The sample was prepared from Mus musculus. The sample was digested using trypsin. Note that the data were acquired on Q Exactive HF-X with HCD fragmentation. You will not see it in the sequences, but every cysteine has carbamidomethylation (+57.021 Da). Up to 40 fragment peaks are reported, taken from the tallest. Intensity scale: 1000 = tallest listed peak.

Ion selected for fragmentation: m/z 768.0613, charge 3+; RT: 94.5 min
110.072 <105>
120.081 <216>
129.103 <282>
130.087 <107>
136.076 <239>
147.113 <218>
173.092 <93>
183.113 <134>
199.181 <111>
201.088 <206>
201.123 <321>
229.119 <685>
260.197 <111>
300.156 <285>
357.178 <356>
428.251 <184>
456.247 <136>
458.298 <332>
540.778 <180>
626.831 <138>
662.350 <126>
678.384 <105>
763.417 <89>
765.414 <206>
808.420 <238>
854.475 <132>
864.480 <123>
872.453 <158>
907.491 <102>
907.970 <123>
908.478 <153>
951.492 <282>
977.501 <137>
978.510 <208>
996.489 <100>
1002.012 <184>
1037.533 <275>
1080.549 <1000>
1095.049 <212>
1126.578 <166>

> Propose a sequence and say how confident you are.
IDATSASMLASKFDVSGYPTIK, 99%

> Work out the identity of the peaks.
229.119 b2; 458.298 y4; 201.123 a2; 300.156 b3; 951.492 y18 2+; 129.103 y1-H2O; 1037.533 y20 2+; 136.076 immonium Y; 147.113 y1; 120.081 immonium F; 1095.049 y21 2+; 765.414 y7; 1002.012 y19 2+; 1126.578 y10; 872.453 y16 2+; 908.478 y17 2+ iso1; 662.350 y12-H2O 2+; 864.480 y8; 907.970 y17 2+; 260.197 y2; 130.087 y1-NH3; 678.384 y6; 173.092 internal AT; 763.417 y14 2+

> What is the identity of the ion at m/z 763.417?
m/z 763.417 represents y14 2+, namely the last 14 residues (LASKFDVSGYPTIK), charge 2+.

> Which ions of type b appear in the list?
b2 and b3.

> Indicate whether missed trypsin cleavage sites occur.
Missed cleavage count: 1; located after K12.

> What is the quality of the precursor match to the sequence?
The m/z calculates to 768.0594, so the error is +2.5 ppm.